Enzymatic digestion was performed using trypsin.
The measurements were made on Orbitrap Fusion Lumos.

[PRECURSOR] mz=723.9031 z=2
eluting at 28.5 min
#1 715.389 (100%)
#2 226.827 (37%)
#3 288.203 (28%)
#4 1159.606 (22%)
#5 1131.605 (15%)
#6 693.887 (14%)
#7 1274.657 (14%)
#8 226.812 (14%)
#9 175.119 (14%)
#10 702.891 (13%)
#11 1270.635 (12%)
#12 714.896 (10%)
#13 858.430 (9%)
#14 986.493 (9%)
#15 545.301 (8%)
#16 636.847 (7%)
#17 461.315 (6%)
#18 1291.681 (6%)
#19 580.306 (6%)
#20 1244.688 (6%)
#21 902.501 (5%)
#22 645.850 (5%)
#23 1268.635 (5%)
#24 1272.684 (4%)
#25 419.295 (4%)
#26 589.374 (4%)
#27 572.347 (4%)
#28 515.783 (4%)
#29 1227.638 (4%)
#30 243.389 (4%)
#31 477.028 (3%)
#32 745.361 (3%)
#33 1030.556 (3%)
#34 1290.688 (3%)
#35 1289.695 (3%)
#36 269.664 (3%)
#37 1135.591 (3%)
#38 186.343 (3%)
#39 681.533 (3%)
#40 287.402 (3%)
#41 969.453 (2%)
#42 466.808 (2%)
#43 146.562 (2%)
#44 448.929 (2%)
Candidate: (+304.21)-RQPSEQELR
Assignment confidence: 99%
Next best: none
Modified residues: a TMTpro tag on the N-terminus
Chemical formula: C54[13C]7H104N18[15N]2O20
Calculated monoisotopic mass: 1445.7911 Da
Mass error: +0.4 ppm
Intensity explained: 61%
Cleavages seen: 6 of 8
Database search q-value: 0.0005
Measured neutral mass: 1445.792 Da
Order not fixed by the main ion series: P3-E5
Peak annotations: 175.119 (y1) | 288.203 (y2) | 461.315 (b1) | 515.783 (b6++) | 545.301 (y4) | 572.347 (b2-NH3) | 580.306 (b7++) | 589.374 (b2) | 636.847 (b8++) | 714.896 (p-H2O++) | 715.389 (p-NH3++) | 858.430 (y7) | 902.501 (b5) | 986.493 (y8) | 1030.556 (b6) | 1131.605 (a7) | 1159.606 (b7) | 1244.688 (a8) | 1272.684 (b8)